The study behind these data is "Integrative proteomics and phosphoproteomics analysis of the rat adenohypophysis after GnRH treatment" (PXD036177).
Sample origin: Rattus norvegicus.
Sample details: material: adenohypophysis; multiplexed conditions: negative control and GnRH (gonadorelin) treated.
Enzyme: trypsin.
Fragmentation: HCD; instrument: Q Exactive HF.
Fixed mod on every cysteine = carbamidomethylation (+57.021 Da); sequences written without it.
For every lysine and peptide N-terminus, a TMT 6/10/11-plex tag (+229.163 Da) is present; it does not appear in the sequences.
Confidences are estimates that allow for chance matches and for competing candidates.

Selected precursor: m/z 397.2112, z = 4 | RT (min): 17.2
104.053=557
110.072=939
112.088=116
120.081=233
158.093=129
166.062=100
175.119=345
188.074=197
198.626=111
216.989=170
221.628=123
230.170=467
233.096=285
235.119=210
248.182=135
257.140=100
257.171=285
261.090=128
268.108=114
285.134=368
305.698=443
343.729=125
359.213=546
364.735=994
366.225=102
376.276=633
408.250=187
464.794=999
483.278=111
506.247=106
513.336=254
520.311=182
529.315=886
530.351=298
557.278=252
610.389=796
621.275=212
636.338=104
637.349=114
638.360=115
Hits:
#1 EM[+15.9949]DAFHPHK [near certain, 99%]
PTMs: oxidation on M2
Formula: C65[13C]8H110N16[15N]2O19S
Calculated mass: 1584.8124 Da
Matched intensity: 52%
Bonds covered: 6 of 8
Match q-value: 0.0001
Precursor neutral mass: 1584.816 Da
Peak labels: 376.276 y1 | 513.336 y2 | 257.171 y2^2+ | 610.389 y3 | 305.698 y3^2+ | 483.278 y6^2+ | 359.213 b1 | 506.247 b2 | 621.275 b3 | 557.278 b3-64 | 235.119 internal HP | 257.140 internal FH-28 | 285.134 internal FH | 104.053 imm M | 110.072 imm H | 120.081 imm F | 230.170 intact tag